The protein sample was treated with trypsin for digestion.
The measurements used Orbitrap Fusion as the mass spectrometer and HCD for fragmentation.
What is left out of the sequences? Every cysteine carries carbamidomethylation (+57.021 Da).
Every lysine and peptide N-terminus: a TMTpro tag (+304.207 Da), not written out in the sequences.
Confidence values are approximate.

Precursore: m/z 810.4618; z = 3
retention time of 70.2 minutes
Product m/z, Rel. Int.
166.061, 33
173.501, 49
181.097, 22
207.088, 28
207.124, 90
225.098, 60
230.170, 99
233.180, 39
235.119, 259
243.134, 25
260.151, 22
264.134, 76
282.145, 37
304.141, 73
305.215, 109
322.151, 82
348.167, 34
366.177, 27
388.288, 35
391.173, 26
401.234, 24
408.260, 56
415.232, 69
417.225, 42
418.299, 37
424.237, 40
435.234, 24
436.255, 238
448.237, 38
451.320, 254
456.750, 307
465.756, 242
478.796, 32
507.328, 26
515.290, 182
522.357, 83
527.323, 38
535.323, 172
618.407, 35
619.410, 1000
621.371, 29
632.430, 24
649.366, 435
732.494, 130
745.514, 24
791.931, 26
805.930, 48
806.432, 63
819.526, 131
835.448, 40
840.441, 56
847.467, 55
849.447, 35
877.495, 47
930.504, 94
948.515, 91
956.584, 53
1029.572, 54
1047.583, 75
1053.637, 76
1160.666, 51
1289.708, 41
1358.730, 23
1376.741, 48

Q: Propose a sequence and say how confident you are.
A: MVNPTTVLESPHSLPAK (prob. 99%)

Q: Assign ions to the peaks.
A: 619.410 y3, 649.366 b3, 235.119 internal PH, 451.320 y1, 436.255 b1, 535.323 b2, 819.526 y5, 732.494 y4, 305.215 cleaved tag, 930.504 b6-18, 948.515 b6, 207.124 internal PH-28, 522.357 y2, 322.151 internal SPH, 1053.637 y7, 1047.583 b7, 304.141 internal SPH-18, 806.432 b12^2+ isotope, 225.098 internal HS, 840.441 b13-18^2+, 408.260 a1, 847.467 b5, 1029.572 b7-18, 956.584 y6, 1160.666 b8, 805.930 b12^2+, 1376.741 b10, 1289.708 b9, 527.323 y7^2+, 849.447 b13^2+, 478.796 y6^2+, 621.371 a3, 207.088 internal HS-18, 507.328 a2, 243.134 internal LE, 435.234 internal PHSL, 1358.730 b10-18

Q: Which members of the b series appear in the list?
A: b1, b2, b3, b5, b6, b7, b8, b9, b10, b12 and b13.

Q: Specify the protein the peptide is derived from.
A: E3 ubiquitin-protein ligase HUWE1 (Huwe1, P51593), residues 1285 to 1301.

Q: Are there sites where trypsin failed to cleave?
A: No site was missed.

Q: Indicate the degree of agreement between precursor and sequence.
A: Theory gives m/z 810.4621; the error is then -0.4 ppm.